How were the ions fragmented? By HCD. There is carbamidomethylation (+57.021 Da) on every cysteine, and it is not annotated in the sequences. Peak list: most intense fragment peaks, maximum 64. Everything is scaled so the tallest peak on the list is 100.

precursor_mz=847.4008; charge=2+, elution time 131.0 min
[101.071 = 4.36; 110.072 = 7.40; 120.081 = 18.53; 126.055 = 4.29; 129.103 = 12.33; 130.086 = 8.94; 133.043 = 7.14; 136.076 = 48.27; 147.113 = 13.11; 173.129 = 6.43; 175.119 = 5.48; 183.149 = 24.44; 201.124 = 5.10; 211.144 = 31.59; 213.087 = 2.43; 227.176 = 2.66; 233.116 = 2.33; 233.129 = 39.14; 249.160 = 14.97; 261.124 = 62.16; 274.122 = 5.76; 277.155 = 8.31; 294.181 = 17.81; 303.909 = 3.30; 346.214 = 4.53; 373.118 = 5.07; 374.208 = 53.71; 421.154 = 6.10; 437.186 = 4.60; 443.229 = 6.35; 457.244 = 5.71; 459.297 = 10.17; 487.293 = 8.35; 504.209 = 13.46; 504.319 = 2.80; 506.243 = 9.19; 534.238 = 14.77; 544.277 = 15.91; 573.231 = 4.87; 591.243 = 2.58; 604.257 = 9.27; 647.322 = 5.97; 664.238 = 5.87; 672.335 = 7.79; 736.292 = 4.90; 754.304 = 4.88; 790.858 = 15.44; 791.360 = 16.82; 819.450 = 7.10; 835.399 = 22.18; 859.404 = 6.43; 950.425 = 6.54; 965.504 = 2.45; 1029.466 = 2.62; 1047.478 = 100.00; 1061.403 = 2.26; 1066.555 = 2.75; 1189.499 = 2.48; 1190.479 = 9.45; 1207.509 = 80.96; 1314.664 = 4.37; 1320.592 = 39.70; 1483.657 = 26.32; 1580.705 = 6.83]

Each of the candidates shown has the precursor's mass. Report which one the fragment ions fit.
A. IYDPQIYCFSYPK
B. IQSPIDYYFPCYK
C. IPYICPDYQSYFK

Answer: C
For the b and y ions, the match counts are 4 for A, 3 for B and 19 for C.

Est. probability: 0.99
Peak assignments: 1047.478: y8; 1207.509: y9; 261.124: int(PY); 374.208: b3; 136.076: Y immonium; 1320.592: y10; 233.129: int(PY-CO); 211.144: b2; 1483.657: y11; 183.149: a2; 835.399: y6; 120.081: F immonium; 294.181: y2; 791.360: y12^2 13C; 544.277: y4; 790.858: y12^2; 534.238: int(PYIC); 504.209: int(PDYQ); 147.113: y1; 129.103: y1-H2O; 459.297: a4; 1190.479: y9-NH3; 604.257: y9^2; 130.086: y1-NH3; 487.293: b4; 277.155: y2-NH3; 672.335: y5; 133.043: C(cam) immonium; 1580.705: y12; 950.425: y7; 859.404: b7; 647.322: b5; 274.122: int(IC); 457.244: y3; 373.118: int(CPD); 754.304: int(PDYQSY); 437.186: int(YIC); 346.214: a3; 101.071: Q immonium; 1029.466: y8-H2O; 591.243: int(PDYQS); 1189.499: y9-H2O; 213.087: int(PD)